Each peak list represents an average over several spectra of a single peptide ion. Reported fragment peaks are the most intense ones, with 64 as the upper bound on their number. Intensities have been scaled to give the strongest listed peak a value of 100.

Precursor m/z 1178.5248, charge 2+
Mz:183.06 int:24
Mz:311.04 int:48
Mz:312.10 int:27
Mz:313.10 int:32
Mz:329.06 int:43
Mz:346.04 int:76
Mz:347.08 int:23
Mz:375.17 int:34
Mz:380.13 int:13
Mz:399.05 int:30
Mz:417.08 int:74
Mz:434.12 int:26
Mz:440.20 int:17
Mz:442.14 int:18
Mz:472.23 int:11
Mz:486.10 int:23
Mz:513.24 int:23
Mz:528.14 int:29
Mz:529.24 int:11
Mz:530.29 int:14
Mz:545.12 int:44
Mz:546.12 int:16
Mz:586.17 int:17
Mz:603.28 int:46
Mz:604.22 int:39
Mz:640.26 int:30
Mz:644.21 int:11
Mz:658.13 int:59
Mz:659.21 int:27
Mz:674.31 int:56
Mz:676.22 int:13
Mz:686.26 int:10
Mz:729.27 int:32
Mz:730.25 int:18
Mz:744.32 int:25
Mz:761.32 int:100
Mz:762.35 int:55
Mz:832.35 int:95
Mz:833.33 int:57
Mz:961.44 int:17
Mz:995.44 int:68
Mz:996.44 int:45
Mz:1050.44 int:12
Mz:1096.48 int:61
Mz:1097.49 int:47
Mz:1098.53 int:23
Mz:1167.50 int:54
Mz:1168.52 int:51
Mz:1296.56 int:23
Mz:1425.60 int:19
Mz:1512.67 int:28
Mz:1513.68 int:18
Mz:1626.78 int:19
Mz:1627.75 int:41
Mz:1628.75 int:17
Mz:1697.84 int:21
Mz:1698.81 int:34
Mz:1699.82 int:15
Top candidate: SEEAQLADSEQ[Deamidated]ATYASANNDLK
Confidence: fairly high, 85%
Competing matches: SEEAQLADSEQATYASANN[Deamidated]DLK [very low, 10%]
Calculated mass: 2355.0350 Da | Explained intensity: 73% | Bond coverage: 16 of 21
Ion assignments, taking the likeliest candidate: 346.04 b3 | 375.17 y3 | 399.05 b4-H2O | 417.08 b4 | 472.23 y4-NH3 | 528.14 b5-NH3 | 529.24 b5-NH3+i | 545.12 b5 | 546.12 b5+i | 586.17 y5-NH3 | 603.28 y5 | 640.26 b6-H2O | 658.13 b6 | 659.21 b6+i | 674.31 y6 | 729.27 b7 | 730.25 b7+i | 744.32 y7-NH3 | 761.32 y7 | 762.35 y7+i | 832.35 y8 | 833.33 y8+i | 961.44 y18-H2O²⁺ | 995.44 y9 | 996.44 y9+i | 1096.48 y10 | 1097.49 y10+i | 1167.50 y11 | 1296.56 y12 | 1425.60 y13 | 1512.67 y14 | 1513.68 y14+i | 1627.75 y15 | 1628.75 y15+i | 1698.81 y16 | 1699.82 y16+i

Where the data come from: The sample is from Zea mays. Ions fragmented via HCD. Fragment masses are of low resolution, good to about 0.5 m/z.